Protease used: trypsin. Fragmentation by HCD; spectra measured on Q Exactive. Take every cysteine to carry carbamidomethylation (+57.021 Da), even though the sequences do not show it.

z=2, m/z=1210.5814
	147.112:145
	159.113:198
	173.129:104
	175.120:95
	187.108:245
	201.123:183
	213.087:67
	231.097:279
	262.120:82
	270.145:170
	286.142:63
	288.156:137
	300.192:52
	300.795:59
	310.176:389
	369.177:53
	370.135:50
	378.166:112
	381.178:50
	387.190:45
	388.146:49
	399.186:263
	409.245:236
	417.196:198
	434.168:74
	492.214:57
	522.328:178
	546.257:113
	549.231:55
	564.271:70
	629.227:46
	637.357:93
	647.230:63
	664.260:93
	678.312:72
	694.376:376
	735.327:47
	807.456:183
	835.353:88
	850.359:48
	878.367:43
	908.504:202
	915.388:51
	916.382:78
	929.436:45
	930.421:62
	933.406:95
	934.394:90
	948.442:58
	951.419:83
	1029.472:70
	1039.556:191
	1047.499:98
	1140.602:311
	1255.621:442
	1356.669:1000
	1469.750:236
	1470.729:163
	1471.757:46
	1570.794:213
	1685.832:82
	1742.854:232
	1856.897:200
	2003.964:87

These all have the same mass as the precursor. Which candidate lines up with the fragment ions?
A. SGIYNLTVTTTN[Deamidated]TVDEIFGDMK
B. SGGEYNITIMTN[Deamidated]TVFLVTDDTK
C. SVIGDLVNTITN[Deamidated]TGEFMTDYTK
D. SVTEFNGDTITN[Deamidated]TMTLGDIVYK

Choose D, SVTEFNGDTITN[Deamidated]TMTLGDIVYK.

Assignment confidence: almost certain
Peak identities: 147.112 y1 | 159.113 a2 | 173.129 int. VT-CO | 187.108 b2 | 201.123 int. VT | 213.087 int. TE-H2O | 231.097 int. TE | 262.120 int. FN | 270.145 b3-H2O | 286.142 int. LGD | 288.156 b3 | 310.176 y2 | 378.166 int. TEF | 387.190 int. GDTI | 388.146 int. NGDT | 399.186 b4-H2O | 409.245 y3 | 417.196 b4 | 434.168 int. FNGD | 522.328 y4 | 546.257 b5-H2O | 564.271 b5 | 637.357 y5 | 678.312 b6 | 694.376 y6 | 735.327 b7 | 807.456 y7 | 850.359 b8 | 908.504 y8 | 933.406 b9-H2O | 951.419 b9 | 1039.556 y9 | 1140.602 y10 | 1255.621 y11 | 1356.669 y12 | 1469.750 y13 | 1570.794 y14 | 1685.832 y15 | 1742.854 y16 | 1856.897 y17 | 2003.964 y18